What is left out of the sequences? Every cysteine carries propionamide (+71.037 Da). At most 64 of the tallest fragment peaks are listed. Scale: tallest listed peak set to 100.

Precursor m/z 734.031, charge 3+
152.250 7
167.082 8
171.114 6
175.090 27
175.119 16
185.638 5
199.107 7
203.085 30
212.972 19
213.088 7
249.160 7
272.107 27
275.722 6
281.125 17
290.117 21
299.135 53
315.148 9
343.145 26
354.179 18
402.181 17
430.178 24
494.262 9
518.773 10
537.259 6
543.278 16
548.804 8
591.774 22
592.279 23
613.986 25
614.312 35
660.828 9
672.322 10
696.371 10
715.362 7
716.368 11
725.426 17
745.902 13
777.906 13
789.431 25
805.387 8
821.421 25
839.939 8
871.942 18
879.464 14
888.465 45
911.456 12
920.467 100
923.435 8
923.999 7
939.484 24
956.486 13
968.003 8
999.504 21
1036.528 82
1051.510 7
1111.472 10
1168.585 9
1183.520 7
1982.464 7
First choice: MASAPTSYGNTTTKPM(ox)GLLSR
ID confidence: 90%
Modifications: oxidation on M16
Formula: C92H154N26O32S2
Calculated monoisotopic mass: 2199.0664 Da
Protein match: Sec1 family domain-containing protein 1 (SCFD1, A0AAA9RXC4)
Position in protein: 501-521
Stretches of unproven order: M1-A2, G9-K14, P15-S20
Peaks accounted for: 920.47 -> y17++, 888.47 -> y17-CH4SO++, 203.09 -> b2, 175.09 -> a2, 272.11 -> b3-H2O, 343.15 -> b4-H2O, 821.42 -> y15++, 789.43 -> y7, 999.50 -> y19++, 290.12 -> b3, 871.94 -> y16++, 175.12 -> y1, 777.91 -> y14++, 745.90 -> y14-CH4SO++, 911.46 -> y17-H2O++, 696.37 -> y13++, 839.94 -> y16-CH4SO++

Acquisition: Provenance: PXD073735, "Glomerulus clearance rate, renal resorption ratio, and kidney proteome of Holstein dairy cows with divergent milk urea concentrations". Organism: Bos taurus. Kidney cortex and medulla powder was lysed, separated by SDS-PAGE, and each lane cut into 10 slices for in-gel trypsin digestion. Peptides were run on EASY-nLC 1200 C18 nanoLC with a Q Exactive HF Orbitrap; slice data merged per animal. Experimental condition: strain: German Holstein; material: kidney cortex and medulla; medium: total mixed ration, 15% crude protein. The peptides result from digestion with trypsin. Instrument of acquisition: Q Exactive HF.